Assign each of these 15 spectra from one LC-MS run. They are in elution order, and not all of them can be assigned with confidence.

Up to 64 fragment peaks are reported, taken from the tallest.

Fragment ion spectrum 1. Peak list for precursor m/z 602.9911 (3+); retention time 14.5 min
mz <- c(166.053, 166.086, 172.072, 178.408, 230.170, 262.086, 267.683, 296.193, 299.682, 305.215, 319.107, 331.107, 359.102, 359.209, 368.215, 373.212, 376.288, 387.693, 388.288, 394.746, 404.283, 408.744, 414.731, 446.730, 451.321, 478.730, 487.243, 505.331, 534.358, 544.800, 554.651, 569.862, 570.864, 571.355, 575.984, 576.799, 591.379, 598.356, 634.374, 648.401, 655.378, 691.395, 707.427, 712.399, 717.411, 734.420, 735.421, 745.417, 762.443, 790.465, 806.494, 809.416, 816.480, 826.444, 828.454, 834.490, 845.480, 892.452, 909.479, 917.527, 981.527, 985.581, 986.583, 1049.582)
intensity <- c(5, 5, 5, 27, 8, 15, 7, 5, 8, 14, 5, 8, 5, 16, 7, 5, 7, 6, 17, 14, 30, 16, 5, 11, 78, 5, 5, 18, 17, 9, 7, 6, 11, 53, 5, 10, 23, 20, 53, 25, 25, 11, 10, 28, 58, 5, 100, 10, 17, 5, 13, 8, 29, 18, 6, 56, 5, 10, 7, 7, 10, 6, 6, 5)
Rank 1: (tmtpro)-VTETVM(ox)NGGM(ox)K(tmtpro)
Assignment confidence: secure, 99%
Modified residues: a TMTpro tag on the N-terminus, oxidation on M6, oxidation on M10 and a TMTpro tag on K11
Error: +0.1 ppm
Intensity explained: 69%
Neutral mass: 1805.951 Da
Stretches of unproven order: none
Peak assignments:
internal NG: 172.072
internal M(ox)N: 262.086
y2-CH4SO(2+): 267.683
y2(2+): 299.682
whole tag: 305.215
internal M(ox)NG: 319.107
a1: 376.288
b1: 404.283
y1: 451.321
y6-NH3(2+): 478.730
y6(2+): 487.243
b2: 505.331
y2-CH4SO: 534.358
y3-CH4SO: 591.379
y2: 598.356
b3: 634.374
y4-CH4SO: 648.401
y3: 655.378
a4: 707.427
y4: 712.399
b4-H2O: 717.411
b4: 735.421
y5-CH4SO: 762.443
a5: 806.494
y5-NH3: 809.416
b5-H2O: 816.480
y5: 826.444
b5: 834.490
y6-CH4SO: 909.479
b6-CH4SO: 917.527
b6: 981.527

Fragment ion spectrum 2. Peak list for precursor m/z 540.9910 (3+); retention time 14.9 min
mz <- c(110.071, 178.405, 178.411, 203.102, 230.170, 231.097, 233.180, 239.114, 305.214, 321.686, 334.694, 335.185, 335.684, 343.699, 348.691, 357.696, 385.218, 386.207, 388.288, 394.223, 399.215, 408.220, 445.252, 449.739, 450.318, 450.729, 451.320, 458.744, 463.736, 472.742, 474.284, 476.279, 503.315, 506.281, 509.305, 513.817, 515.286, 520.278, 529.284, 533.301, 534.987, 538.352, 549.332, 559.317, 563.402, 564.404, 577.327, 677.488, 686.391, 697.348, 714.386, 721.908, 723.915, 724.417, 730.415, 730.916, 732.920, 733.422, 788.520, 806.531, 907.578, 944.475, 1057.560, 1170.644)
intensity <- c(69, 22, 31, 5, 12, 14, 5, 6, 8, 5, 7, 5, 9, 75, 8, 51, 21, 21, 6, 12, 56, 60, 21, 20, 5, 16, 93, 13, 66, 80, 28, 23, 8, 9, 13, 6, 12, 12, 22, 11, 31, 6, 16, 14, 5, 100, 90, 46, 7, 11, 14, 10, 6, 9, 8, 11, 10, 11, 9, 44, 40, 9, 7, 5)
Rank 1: (tmtpro)-GNTHTEILK(tmtpro)
Assignment confidence: secure, 99%
Modified residues: a TMTpro tag on the N-terminus and a TMTpro tag on K9
Error: +1.2 ppm
Intensity explained: 68%
Neutral mass: 1619.951 Da
Stretches of unproven order: G1-N2
Peak assignments:
immonium H: 110.071
internal TE-CO: 203.102
internal TE: 231.097
internal TH: 239.114
whole tag: 305.214
b4-H2O(2+): 348.691
b4(2+): 357.696
b5-H2O(2+): 399.215
b5(2+): 408.220
y1: 451.320
b6-H2O(2+): 463.736
b6(2+): 472.742
b2: 476.279
y6-H2O(2+): 513.817
b7-H2O(2+): 520.278
b7(2+): 529.284
prec-H2O(3+): 534.987
a3: 549.332
b3-H2O: 559.317
y2: 564.404
b3: 577.327
y3: 677.488
a4: 686.391
b4: 714.386
y4-H2O: 788.520
y4: 806.531
y5: 907.578
b6: 944.475
b7: 1057.560
b8: 1170.644

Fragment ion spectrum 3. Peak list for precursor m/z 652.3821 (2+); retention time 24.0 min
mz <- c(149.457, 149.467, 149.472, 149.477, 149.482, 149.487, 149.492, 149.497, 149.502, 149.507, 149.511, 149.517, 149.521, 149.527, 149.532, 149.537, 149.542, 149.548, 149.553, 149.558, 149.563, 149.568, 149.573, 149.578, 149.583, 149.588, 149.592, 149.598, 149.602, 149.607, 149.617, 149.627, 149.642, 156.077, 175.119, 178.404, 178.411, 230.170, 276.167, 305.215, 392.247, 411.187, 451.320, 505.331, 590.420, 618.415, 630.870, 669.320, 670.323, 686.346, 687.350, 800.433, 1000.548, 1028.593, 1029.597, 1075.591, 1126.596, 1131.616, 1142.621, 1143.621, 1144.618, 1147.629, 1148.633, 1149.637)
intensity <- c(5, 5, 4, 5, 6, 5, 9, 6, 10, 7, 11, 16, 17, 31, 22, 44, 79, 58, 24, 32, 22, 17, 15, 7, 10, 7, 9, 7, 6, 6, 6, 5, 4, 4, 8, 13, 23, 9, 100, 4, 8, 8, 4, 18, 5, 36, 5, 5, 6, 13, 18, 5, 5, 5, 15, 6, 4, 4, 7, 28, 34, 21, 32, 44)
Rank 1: (tmtpro)-SLLPPTDTR
Assignment confidence: secure, 98%
Modified residues: a TMTpro tag on the N-terminus
Error: +2.2 ppm
Intensity explained: 20%
Neutral mass: 1302.750 Da
Stretches of unproven order: P4-D7
Peak assignments:
y1: 175.119
y2: 276.167
whole tag: 305.215
b1: 392.247
b2: 505.331
a3: 590.420
b3: 618.415
y6-NH3: 669.320
y6: 686.346
b7: 1028.593

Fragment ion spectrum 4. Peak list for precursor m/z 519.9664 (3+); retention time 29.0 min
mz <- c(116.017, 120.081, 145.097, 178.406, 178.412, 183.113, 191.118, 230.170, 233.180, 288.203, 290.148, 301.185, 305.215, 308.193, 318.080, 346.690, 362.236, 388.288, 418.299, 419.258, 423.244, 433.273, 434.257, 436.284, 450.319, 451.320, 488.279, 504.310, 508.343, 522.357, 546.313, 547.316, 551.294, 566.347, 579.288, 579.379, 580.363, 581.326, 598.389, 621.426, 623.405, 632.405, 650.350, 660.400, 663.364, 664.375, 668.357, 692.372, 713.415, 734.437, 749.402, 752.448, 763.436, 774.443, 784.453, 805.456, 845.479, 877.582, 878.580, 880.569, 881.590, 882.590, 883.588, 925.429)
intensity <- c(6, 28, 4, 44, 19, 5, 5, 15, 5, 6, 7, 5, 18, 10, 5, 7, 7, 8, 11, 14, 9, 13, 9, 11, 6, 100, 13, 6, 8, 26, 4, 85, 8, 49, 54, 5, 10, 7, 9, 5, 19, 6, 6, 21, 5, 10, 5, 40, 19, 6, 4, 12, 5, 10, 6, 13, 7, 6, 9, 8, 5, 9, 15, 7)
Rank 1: (tmtpro)-GANINAFDK(tmtpro)
Assignment confidence: secure, 99%
Modified residues: a TMTpro tag on the N-terminus and a TMTpro tag on K9
Error: -2.2 ppm
Intensity explained: 40%
Neutral mass: 1556.877 Da
Stretches of unproven order: none
Peak assignments:
immonium F: 120.081
whole tag: 305.215
b1: 362.236
b2: 433.273
y1: 451.320
b3: 547.316
y2: 566.347
a4: 632.405
b4: 660.400
y3: 713.415
b5: 774.443
y4: 784.453
b6: 845.479

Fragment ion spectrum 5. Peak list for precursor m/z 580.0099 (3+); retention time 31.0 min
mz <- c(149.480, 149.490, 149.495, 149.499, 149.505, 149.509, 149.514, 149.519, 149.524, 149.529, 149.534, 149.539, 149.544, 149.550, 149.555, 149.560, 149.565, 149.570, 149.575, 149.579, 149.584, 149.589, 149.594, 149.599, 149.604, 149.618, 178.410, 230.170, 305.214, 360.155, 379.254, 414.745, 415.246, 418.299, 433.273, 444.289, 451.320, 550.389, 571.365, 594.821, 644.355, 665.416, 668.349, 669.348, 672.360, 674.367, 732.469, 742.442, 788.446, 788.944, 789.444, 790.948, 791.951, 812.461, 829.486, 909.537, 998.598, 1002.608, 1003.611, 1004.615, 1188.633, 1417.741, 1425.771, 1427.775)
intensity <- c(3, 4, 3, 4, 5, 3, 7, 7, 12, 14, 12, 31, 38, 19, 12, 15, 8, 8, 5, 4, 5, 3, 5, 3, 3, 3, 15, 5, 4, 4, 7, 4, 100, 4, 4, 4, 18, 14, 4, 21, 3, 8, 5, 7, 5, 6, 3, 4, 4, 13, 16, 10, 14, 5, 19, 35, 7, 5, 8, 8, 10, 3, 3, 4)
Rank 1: (tmtpro)-RPVGDPFDVK(tmtpro)
Assignment confidence: probable, 90%
Modified residues: a TMTpro tag on the N-terminus and a TMTpro tag on K10
Error: +0.5 ppm
Intensity explained: 37%
Neutral mass: 1737.008 Da
Stretches of unproven order: R1-D5, P6-F7
Peak assignments:
whole tag: 305.214
internal DPF: 360.155
b5(2+): 415.246
y1: 451.320
y2: 550.389
b8(2+): 594.821
b9(2+): 644.355
y3: 665.416
b5-NH3: 812.461
b5: 829.486
y5: 909.537
b8: 1188.633

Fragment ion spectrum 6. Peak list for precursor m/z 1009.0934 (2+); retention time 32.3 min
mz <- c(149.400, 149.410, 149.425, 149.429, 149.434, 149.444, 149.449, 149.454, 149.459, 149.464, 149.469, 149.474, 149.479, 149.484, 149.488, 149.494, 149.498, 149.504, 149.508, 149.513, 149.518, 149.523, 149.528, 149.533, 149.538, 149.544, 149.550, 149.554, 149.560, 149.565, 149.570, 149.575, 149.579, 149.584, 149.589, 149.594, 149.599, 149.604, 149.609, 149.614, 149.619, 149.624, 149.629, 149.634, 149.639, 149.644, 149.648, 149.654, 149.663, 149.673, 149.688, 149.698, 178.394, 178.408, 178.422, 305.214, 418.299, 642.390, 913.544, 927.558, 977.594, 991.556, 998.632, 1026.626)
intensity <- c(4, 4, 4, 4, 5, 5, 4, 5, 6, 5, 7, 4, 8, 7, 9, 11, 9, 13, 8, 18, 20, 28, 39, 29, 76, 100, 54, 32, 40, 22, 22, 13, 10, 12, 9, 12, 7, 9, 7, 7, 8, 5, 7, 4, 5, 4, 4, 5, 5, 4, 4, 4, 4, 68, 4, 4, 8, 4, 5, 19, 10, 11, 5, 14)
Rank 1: (tmtpro)-IHSITGLPPAM(ox)QK(tmtpro)
Assignment confidence: probable, 90%
Modified residues: a TMTpro tag on the N-terminus, oxidation on M11 and a TMTpro tag on K13
Error: +1.8 ppm
Intensity explained: 8%
Neutral mass: 2016.172 Da
Stretches of unproven order: H2-S3, I4-G6, P8-K13
Peak assignments:
whole tag: 305.214
b1: 418.299
b3: 642.390
b6: 913.544
y6-CH4SO: 927.558
y6: 991.556
a7: 998.632
b7: 1026.626

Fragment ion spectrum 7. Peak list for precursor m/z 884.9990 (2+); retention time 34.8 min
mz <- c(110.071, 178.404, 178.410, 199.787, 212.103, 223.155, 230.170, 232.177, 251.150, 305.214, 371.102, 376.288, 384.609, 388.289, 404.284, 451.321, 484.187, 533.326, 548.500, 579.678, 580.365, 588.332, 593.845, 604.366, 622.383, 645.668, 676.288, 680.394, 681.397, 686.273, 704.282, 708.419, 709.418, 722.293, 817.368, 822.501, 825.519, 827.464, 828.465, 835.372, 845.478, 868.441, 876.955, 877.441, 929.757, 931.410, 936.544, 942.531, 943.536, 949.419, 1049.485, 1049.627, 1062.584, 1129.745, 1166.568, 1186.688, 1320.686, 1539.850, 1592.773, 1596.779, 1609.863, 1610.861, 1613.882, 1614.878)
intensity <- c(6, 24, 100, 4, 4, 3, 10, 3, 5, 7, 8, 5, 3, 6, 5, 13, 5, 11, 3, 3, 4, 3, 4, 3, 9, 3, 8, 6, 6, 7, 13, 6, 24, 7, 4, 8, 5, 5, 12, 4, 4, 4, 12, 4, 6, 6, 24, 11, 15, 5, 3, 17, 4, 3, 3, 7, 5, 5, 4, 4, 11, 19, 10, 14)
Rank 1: (tmtpro)-VEFFPHQEK(tmtpro)
Assignment confidence: secure, 99%
Modified residues: a TMTpro tag on the N-terminus and a TMTpro tag on K9
Error: +1.7 ppm
Intensity explained: 14%
Neutral mass: 1767.983 Da
Stretches of unproven order: none
Peak assignments:
immonium H: 110.071
whole tag: 305.214
a1: 376.288
b1: 404.284
y1: 451.321
b2: 533.326
y2: 580.365
b3: 680.394
y3: 708.419
b4: 827.464
y4: 845.478
y5: 942.531

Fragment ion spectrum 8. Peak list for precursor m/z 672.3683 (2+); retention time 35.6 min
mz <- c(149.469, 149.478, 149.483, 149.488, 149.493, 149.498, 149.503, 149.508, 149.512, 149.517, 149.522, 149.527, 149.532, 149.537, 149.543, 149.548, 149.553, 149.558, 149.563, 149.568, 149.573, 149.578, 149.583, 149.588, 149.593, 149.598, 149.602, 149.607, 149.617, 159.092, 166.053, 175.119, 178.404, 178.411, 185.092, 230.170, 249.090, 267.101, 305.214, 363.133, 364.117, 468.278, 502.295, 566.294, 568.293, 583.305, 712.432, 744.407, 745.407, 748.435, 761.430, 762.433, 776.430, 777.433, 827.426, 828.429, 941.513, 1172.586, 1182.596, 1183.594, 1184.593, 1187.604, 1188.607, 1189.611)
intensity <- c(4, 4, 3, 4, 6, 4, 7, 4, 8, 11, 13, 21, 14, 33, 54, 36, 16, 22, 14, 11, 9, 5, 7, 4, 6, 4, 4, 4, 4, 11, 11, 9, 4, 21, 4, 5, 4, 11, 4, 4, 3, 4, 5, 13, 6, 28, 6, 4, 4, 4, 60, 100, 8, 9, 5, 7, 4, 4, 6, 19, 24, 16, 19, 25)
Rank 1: (tmtpro)-YDPFLQTR
Assignment confidence: probable, 90%
Modified residues: a TMTpro tag on the N-terminus
Error: +1.1 ppm
Intensity explained: 14%
Neutral mass: 1342.722 Da
Stretches of unproven order: P3-F4, L5-T7
Peak assignments:
y1: 175.119
whole tag: 305.214
b1: 468.278
b2: 583.305
y6-NH3: 744.407
y6: 761.430
b4: 827.426

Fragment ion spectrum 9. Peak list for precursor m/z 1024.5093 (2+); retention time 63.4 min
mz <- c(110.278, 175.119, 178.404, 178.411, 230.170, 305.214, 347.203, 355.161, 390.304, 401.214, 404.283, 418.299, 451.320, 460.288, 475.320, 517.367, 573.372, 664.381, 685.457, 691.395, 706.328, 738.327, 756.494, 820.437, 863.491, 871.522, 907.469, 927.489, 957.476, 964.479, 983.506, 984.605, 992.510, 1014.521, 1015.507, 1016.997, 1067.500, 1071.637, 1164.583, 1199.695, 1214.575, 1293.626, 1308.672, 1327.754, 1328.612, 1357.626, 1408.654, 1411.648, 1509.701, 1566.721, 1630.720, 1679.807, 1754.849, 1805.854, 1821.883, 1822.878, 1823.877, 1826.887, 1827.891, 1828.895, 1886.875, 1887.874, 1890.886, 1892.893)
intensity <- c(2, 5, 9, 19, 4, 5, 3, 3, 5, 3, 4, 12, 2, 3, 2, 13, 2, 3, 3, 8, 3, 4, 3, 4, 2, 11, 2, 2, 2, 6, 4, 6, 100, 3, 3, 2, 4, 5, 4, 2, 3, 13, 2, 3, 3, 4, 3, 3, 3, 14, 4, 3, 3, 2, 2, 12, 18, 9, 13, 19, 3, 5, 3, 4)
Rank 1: (tmtpro)-LGTDESC(cam)FNM(ox)ILATR
Assignment confidence: secure, 99%
Modified residues: a TMTpro tag on the N-terminus, carbamidomethylation on C7 and oxidation on M10
Error: +0.1 ppm
Intensity explained: 49%
Neutral mass: 2047.004 Da
Stretches of unproven order: T3-D4, A13-T14
Peak assignments:
y1: 175.119
whole tag: 305.214
y3: 347.203
a1: 390.304
b1: 418.299
y4: 460.288
b2: 475.320
y5: 573.372
b4: 691.395
b5: 820.437
b6: 907.469
prec-CH4SO(2+): 992.510
prec-H2O(2+): 1015.507
b7: 1067.500
y10-CH4SO: 1164.583
b8: 1214.575
y11-CH4SO: 1293.626
b9: 1328.612
y11: 1357.626
y12-CH4SO: 1408.654
b10-CH4SO: 1411.648
y13-CH4SO: 1509.701
y14-CH4SO: 1566.721
y14: 1630.720
b13-H2O: 1754.849

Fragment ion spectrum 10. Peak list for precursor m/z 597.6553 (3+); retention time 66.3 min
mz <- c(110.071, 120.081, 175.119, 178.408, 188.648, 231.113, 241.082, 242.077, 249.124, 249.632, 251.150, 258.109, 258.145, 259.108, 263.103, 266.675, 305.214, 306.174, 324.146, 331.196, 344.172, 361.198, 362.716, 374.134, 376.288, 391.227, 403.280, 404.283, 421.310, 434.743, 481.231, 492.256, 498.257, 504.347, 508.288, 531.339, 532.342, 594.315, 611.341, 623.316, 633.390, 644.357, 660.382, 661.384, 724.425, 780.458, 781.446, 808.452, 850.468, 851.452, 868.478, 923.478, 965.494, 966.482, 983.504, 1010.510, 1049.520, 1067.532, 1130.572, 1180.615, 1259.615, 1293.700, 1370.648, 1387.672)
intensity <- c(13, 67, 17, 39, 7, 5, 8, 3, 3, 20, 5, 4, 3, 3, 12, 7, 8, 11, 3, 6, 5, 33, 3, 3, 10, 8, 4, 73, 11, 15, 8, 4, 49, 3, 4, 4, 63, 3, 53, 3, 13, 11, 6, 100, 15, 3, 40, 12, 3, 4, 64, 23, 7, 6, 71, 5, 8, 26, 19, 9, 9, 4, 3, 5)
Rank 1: (tmtpro)-VQEFDSGLLHWR
Assignment confidence: secure, 99%
Modified residues: a TMTpro tag on the N-terminus
Error: +0.3 ppm
Intensity explained: 89%
Neutral mass: 1789.944 Da
Stretches of unproven order: none
Peak assignments:
immonium H: 110.071
immonium F: 120.081
y1: 175.119
y3(2+): 249.632
internal LH: 251.150
internal QE: 258.109
internal SGL: 258.145
internal FD: 263.103
whole tag: 305.214
y4(2+): 306.174
internal HW: 324.146
y2-NH3: 344.172
y2: 361.198
y5(2+): 362.716
a1: 376.288
y6(2+): 391.227
b1: 404.283
y7(2+): 434.743
y3-NH3: 481.231
y8(2+): 492.256
y3: 498.257
a2: 504.347
b2: 532.342
y4-NH3: 594.315
y4: 611.341
a3: 633.390
b3-NH3: 644.357
b3: 661.384
y5: 724.425
a4: 780.458
y6: 781.446
b4: 808.452
y7-H2O: 850.468
y7-NH3: 851.452
y7: 868.478
b5: 923.478
y8-H2O: 965.494
y8-NH3: 966.482
y8: 983.504
b6: 1010.510
b7-H2O: 1049.520
b7: 1067.532
y9: 1130.572
b8: 1180.615
y10: 1259.615
b9: 1293.700
y11-NH3: 1370.648
y11: 1387.672

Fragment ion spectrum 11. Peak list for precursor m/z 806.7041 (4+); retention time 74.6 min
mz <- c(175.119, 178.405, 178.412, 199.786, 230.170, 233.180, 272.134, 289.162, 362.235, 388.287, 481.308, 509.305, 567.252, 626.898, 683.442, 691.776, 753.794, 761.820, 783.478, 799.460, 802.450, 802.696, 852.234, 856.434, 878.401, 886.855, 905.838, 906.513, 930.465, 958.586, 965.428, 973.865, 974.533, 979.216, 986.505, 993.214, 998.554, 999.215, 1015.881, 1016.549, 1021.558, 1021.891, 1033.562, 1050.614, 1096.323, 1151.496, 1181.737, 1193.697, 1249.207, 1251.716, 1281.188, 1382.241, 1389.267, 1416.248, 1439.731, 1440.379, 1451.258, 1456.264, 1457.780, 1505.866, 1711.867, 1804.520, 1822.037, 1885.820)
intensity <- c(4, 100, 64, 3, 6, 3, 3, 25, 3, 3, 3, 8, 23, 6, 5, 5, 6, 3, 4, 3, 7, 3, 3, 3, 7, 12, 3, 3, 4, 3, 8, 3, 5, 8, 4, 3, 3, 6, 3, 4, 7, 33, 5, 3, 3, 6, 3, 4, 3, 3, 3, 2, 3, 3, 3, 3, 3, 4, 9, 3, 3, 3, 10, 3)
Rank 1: (tmtpro)-GFPTIK(tmtpro)IFQK(tmtpro)GESPVDYDGGR
Assignment confidence: secure, 99%
Modified residues: a TMTpro tag on the N-terminus, a TMTpro tag on K6 and a TMTpro tag on K10
Error: +0.4 ppm
Intensity explained: 28%
Neutral mass: 3222.787 Da
Stretches of unproven order: P3-K6, Q9-K10, G11-E12, P14-D16, Y17-D18
Peak assignments:
y1: 175.119
y3-NH3: 272.134
y3: 289.162
b1: 362.235
a2: 481.308
b2: 509.305
y5: 567.252
b6(2+): 626.898
b7(2+): 683.442
b10(3+): 691.776
b12(3+): 753.794
prec-NH3(4+): 802.450
prec-NH3(4+) M+1: 802.696
y13(2+): 856.434
y8: 878.401
y19(3+): 905.838
y9: 965.428
b18(3+): 979.216
y15(2+): 986.505
y11: 1151.496
y13: 1711.867

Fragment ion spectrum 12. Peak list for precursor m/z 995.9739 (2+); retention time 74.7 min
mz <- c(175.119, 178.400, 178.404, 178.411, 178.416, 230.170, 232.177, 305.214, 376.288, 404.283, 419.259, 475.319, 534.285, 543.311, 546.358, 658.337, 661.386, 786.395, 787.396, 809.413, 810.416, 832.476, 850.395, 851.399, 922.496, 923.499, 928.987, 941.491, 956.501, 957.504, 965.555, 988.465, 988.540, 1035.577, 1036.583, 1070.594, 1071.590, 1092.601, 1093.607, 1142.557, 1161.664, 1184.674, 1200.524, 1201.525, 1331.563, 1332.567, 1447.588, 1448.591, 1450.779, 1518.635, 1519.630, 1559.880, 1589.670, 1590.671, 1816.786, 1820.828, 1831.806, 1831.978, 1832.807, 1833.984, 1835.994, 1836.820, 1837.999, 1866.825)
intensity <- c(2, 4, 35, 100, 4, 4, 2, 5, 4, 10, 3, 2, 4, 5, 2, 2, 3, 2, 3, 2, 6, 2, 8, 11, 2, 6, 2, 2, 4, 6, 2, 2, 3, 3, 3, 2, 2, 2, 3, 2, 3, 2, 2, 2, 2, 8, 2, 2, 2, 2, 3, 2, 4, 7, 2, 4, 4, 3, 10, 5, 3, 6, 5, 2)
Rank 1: (tmtpro)-VAADMFSDGNFNWGR
Assignment confidence: probable, 90%
Modified residues: a TMTpro tag on the N-terminus
Error: +0.2 ppm
Intensity explained: 10%
Neutral mass: 1989.933 Da
Stretches of unproven order: M5-D8, G9-G14
Peak assignments:
y1: 175.119
whole tag: 305.214
a1: 376.288
b1: 404.283
b2: 475.319
b3: 546.358
b4: 661.386
y7: 850.395

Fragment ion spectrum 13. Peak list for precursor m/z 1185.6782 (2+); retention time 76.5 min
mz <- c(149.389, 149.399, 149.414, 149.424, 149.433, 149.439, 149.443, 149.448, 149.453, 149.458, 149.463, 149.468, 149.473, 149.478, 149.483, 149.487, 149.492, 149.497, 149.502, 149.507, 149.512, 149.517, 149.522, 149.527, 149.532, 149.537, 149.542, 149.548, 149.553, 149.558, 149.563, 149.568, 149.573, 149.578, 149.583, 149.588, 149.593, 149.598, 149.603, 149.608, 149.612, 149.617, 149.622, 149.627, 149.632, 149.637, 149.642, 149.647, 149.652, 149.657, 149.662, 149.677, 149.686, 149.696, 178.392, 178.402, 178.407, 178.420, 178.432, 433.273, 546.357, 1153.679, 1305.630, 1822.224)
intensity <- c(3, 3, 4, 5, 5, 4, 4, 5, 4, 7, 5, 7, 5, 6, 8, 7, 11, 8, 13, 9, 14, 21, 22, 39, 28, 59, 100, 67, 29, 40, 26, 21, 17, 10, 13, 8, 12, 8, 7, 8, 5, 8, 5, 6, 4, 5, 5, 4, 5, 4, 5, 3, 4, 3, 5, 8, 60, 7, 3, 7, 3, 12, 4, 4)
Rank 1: (tmtpro)-QLGPQVQQIILVSPM(ox)GVSR
Assignment confidence: uncertain, 60%
Neutral mass: 2369.342 Da
Peak assignments:
b1: 433.273
b2: 546.357
prec-CH4SO(2+): 1153.679

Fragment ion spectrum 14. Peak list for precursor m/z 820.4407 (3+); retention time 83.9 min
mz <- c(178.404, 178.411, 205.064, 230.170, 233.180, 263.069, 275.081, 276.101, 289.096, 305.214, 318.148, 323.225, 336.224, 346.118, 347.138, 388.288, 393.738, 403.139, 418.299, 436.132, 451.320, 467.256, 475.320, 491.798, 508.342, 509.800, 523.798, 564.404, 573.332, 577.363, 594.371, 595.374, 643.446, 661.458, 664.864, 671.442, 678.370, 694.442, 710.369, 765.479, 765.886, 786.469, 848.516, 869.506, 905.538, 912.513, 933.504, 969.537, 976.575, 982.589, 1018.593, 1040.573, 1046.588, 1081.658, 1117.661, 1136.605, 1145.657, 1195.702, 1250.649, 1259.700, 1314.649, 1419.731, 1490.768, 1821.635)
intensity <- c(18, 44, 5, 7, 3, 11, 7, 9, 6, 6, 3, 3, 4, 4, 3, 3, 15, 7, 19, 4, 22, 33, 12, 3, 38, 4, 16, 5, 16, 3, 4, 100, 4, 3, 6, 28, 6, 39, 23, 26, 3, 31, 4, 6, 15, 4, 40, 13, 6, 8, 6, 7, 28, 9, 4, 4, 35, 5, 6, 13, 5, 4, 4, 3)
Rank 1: (tmtpro)-LGPVDM(ox)LVNC(cam)AGM(ox)AVSGK(tmtpro)
Assignment confidence: secure, 99%
Modified residues: a TMTpro tag on the N-terminus, oxidation on M6, carbamidomethylation on C10, oxidation on M13 and a TMTpro tag on K18
Error: +5.0 ppm
Intensity explained: 74%
Neutral mass: 2458.300 Da
Stretches of unproven order: P3-V4
Peak assignments:
internal GM(ox): 205.064
internal DM(ox): 263.069
internal NC(cam): 275.081
internal AGM(ox): 276.101
internal C(cam)AG: 289.096
whole tag: 305.214
internal M(ox)AV: 318.148
internal NC(cam)A: 346.118
internal AGM(ox)A: 347.138
internal NC(cam)AG: 403.139
b1: 418.299
internal C(cam)AGM(ox): 436.132
y1: 451.320
b2: 475.320
y2: 508.342
y3-H2O: 577.363
y3: 595.374
a4: 643.446
b4: 671.442
y4: 694.442
y5: 765.479
b5: 786.469
y6-CH4SO: 848.516
b6-CH4SO: 869.506
y7-CH4SO: 905.538
y6: 912.513
b6: 933.504
y7: 969.537
y8-CH4SO: 976.575
b7-CH4SO: 982.589
a7: 1018.593
y8: 1040.573
b7: 1046.588
b8-CH4SO: 1081.658
a8: 1117.661
y9-CH4SO: 1136.605
b8: 1145.657
b9-CH4SO: 1195.702
y10-CH4SO: 1250.649
b9: 1259.700
y10: 1314.649
b10: 1419.731
b11: 1490.768

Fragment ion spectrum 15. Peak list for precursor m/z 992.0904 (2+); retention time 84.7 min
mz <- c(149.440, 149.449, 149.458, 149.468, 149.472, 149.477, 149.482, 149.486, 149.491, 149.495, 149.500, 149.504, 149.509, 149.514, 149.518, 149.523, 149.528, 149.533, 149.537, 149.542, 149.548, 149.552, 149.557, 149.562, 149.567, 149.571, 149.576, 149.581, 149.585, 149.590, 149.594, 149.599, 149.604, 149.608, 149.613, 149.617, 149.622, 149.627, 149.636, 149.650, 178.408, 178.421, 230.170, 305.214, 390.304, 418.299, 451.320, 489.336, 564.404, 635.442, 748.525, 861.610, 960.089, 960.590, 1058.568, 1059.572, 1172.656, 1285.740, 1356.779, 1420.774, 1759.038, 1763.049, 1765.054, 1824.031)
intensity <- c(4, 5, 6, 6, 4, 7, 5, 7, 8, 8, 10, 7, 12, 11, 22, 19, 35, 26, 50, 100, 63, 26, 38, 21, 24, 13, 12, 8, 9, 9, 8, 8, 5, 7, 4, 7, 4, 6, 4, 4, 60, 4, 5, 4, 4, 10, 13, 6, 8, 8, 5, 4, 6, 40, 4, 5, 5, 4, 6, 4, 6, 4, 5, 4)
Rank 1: (tmtpro)-LAM(ox)LEEDLLALK(tmtpro)
Assignment confidence: probable, 90%
Modified residues: a TMTpro tag on the N-terminus, oxidation on M3 and a TMTpro tag on K12
Error: +2.2 ppm
Intensity explained: 9%
Neutral mass: 1982.166 Da
Stretches of unproven order: M3-D7
Peak assignments:
whole tag: 305.214
a1: 390.304
b1: 418.299
y1: 451.320
b2: 489.336
y2: 564.404
y3: 635.442
y4: 748.525
y5: 861.610
prec-CH4SO(2+): 960.089
b7-CH4SO: 1058.568
b7-CH4SO M+1: 1059.572

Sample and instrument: The analysed material came from Homo sapiens. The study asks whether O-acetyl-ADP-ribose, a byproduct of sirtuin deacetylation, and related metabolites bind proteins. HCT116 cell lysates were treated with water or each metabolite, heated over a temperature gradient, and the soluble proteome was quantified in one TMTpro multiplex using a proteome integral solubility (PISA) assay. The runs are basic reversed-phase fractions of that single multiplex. Peptides were produced with trypsin as the protease. Fragmentation by HCD; spectra measured on Orbitrap Fusion Lumos.